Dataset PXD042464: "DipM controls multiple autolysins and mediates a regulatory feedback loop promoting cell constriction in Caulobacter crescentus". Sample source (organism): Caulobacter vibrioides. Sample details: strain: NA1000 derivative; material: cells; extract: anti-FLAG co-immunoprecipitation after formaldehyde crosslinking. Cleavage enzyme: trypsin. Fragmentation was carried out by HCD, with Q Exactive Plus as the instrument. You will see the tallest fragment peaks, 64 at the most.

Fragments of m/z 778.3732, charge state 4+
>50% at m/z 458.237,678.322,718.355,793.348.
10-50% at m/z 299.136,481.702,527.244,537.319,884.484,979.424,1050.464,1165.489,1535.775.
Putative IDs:
1) KRVDQSVAMSAFDVPSNLDAWDGYPADR (confidence 90%)
Elemental formula: C135H204N38O45S
Precursor mass error: +2.4 ppm
Explained intensity: 93%
Species: Caulobacter vibrioides
Assignments: 458.237 [y4+], 678.322 [y6+], 793.348 [y7+], 979.424 [y8+], 1050.464 [y9+], 1165.489 [y10+], 718.355 [b13++], 481.702 [y8-NH3++], 299.136 [internal-PSN], 527.244 [internal-PSNLD]